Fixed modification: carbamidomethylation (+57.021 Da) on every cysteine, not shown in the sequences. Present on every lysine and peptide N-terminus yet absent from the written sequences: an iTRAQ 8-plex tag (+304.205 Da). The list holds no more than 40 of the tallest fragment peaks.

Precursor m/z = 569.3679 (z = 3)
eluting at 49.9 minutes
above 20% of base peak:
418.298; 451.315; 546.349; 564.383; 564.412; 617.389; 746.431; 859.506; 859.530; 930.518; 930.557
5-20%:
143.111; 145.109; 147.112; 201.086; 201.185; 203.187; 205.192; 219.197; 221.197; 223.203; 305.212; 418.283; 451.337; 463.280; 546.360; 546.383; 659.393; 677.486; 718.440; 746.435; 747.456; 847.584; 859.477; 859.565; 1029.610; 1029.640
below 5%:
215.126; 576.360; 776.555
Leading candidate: IQAELAVILK
Probability correct: 99%
Competing matches: -
Elemental formula: C65[13C]14H140N18[15N]2O20; Calculated monoisotopic mass: 1705.0963 Da; Precursor mass error: -8.5 ppm; Share of listed intensity explained: 41%; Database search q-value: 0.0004; Protein: Nuclear mitotic apparatus protein 1 N-terminal hook domain-containing protein (NUMA1, A0ABI8A9V2); Species: Felis catus; Precursor neutral mass: 1705.082 Da
Identified fragments:
- y1, 451.32
- y2, 564.41
- y3, 677.49
- y4, 776.56
- y5, 847.58
- b1, 418.30
- b2, 546.36
- b3, 617.39
- b4, 746.44
- b5, 859.53
- b6, 930.56
- b7, 1029.61
- a4, 718.44
- tag ion, 305.21

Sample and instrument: The analysed material came from Felis catus. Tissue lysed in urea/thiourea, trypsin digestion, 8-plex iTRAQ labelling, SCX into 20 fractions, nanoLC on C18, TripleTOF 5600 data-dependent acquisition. Conditions of this sample: time: 7 days post-infection. Enzymatic digestion was performed using trypsin. Mass spectrometer used: TripleTOF 5600.